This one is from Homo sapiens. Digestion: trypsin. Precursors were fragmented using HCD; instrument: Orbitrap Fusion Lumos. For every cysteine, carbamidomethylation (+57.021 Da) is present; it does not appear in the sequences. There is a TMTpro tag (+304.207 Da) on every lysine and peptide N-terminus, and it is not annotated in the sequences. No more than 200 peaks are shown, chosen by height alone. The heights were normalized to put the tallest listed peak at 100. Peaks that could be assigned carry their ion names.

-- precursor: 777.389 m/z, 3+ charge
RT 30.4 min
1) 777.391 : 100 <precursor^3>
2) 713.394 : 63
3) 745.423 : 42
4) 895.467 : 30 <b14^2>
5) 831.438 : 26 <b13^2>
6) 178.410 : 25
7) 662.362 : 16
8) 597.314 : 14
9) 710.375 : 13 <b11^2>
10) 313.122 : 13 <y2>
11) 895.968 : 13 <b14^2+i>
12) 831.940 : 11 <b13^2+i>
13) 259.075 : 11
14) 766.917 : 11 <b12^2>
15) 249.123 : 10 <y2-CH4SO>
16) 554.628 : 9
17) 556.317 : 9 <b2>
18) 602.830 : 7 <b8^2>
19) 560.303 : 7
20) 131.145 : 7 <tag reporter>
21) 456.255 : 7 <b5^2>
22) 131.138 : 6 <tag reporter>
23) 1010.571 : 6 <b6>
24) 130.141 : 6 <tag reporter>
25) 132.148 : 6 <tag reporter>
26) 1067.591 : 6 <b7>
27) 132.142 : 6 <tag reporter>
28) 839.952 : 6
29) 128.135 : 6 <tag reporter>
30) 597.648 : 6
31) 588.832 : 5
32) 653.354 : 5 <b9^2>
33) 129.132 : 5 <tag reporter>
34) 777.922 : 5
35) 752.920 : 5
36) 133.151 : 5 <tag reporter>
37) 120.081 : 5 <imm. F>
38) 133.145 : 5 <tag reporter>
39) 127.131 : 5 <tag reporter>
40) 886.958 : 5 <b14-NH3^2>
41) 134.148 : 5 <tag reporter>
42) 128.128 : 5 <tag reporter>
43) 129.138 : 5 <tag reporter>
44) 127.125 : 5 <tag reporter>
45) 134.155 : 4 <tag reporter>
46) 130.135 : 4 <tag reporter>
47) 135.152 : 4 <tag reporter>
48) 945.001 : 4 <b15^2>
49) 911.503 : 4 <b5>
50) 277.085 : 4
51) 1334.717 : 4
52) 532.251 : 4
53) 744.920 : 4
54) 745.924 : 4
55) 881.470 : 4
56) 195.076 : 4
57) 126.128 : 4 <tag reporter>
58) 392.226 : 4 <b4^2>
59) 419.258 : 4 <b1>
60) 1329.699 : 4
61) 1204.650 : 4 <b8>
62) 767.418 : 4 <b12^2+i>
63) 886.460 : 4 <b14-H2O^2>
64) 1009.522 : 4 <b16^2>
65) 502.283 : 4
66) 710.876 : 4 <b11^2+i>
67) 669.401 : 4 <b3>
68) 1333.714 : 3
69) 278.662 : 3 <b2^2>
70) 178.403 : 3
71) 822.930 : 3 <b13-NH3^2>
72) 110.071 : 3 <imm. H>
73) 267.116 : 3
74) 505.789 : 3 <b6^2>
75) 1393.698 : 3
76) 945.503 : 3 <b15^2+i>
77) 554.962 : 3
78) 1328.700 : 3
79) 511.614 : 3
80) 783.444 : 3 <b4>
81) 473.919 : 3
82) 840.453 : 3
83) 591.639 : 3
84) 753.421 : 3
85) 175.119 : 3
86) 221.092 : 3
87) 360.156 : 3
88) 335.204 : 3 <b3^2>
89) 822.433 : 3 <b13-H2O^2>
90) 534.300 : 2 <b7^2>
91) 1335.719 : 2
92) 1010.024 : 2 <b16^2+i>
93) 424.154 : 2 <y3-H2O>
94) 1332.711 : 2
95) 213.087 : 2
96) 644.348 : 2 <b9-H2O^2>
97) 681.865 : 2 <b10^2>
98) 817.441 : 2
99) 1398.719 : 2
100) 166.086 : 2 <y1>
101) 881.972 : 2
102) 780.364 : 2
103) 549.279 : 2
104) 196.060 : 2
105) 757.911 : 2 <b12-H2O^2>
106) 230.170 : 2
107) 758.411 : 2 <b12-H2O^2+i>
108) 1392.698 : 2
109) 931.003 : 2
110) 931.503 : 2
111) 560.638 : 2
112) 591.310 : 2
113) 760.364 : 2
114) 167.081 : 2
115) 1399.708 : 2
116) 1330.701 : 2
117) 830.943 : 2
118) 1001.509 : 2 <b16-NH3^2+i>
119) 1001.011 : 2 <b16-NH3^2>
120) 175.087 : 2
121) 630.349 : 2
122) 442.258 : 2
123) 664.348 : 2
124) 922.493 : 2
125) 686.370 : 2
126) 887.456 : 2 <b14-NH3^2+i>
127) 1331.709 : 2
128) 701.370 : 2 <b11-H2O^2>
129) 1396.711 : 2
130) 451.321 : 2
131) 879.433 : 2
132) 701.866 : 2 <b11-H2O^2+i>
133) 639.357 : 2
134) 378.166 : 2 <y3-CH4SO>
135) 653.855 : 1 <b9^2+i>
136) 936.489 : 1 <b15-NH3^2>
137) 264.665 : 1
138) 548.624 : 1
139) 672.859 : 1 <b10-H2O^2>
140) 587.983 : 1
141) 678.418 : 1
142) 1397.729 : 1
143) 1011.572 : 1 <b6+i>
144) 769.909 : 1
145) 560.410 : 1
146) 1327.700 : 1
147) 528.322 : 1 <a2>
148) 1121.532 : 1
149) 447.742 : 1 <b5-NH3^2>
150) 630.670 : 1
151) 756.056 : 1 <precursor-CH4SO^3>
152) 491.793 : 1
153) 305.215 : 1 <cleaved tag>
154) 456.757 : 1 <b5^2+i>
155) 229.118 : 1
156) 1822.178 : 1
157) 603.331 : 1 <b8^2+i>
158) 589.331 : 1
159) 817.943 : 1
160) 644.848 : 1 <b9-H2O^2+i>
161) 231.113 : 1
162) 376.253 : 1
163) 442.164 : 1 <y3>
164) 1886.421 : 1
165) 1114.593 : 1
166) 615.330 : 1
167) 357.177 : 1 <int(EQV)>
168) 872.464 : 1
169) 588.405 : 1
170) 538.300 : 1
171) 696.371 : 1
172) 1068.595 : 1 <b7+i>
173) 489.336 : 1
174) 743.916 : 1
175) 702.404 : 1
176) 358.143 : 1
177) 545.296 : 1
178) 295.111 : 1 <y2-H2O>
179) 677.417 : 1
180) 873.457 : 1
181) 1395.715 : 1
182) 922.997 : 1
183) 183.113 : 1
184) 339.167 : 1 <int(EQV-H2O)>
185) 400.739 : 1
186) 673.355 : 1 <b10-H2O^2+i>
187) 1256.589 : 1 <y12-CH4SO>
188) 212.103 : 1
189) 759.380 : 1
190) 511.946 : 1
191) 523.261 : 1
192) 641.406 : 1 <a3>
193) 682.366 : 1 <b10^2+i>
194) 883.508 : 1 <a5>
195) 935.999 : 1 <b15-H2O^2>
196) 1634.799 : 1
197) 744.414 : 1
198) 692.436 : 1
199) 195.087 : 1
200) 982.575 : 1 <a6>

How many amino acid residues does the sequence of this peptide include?
A total of 18 residues.

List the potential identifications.
NHLNQVGHTGGLEQVEM[Oxidation]F (prob. 0.99)

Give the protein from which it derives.
Ubiquitin thioesterase otulin (OTULIN, Q96BN8), residues 275 to 292.

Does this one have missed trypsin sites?
Missed cleavages: none.

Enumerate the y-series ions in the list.
y1, y2 and y3.